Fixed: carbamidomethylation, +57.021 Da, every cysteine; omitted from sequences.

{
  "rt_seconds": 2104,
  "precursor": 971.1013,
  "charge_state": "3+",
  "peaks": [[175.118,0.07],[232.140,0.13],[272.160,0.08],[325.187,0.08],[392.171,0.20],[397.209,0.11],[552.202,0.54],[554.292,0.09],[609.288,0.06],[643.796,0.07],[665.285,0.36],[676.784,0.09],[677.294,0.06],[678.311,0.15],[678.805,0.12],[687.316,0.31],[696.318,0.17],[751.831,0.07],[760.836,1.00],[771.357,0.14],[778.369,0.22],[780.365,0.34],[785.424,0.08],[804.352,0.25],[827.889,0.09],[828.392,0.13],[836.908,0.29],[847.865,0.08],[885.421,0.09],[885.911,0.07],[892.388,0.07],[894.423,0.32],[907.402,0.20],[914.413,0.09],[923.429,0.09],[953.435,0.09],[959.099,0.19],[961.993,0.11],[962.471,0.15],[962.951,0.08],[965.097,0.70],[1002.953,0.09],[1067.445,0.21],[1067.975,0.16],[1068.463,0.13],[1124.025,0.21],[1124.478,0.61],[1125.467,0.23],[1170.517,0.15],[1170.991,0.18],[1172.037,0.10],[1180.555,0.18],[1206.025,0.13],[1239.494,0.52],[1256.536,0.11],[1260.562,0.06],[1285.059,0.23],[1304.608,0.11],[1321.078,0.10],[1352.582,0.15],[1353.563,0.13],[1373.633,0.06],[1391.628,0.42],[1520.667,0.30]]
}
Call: LGTAGTAGRACNSSSPALDGCELLCCGR
Probability: 0.99
Also possible: none found
Precursor error: -0.7 ppm
Explained intensity: 83%
Explained peaks: 175.118 [y1]; 232.140 [y2]; 272.160 [b3]; 325.187 [b4-H2O]; 392.171 [y3]; 397.209 [int PALD]; 552.202 [y4]; 554.292 [b7-H2O]; 609.288 [b13++]; 643.796 [b14-H2O++]; 665.285 [y5]; 676.784 [y11++]; 687.316 [b15-H2O++]; 696.318 [b15++]; 751.831 [y13-H2O++]; 760.836 [y13++]; 771.357 [b17-H2O++]; 778.369 [y6]; 780.365 [b17++]; 785.424 [b9]; 804.352 [y14++]; 827.889 [b18-H2O++]; 828.392 [b18-NH3++]; 836.908 [b18++]; 847.865 [y15++]; 885.421 [b19-H2O++]; 885.911 [b19-NH3++]; 894.423 [b19++]; 907.402 [y7]; 914.413 [b20-NH3++]; 965.097 [prec-H2O+++]; 1002.953 [b21++]; 1067.445 [y8]; 1124.025 [b23++]; 1124.478 [y9]; 1170.517 [y21++]; 1172.037 [b24-NH3++]; 1180.555 [b24++]; 1206.025 [y22++]; 1239.494 [y10]; 1256.536 [y23++]; 1260.562 [b25++]; 1285.059 [y24++]; 1304.608 [b14]; 1352.582 [y11]; 1373.633 [b15-H2O]; 1391.628 [b15]; 1520.667 [y13]

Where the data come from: The sample: run type: standard. Tandem mass spectra were obtained by HCD. No biological sample was used; the peptides were synthesised.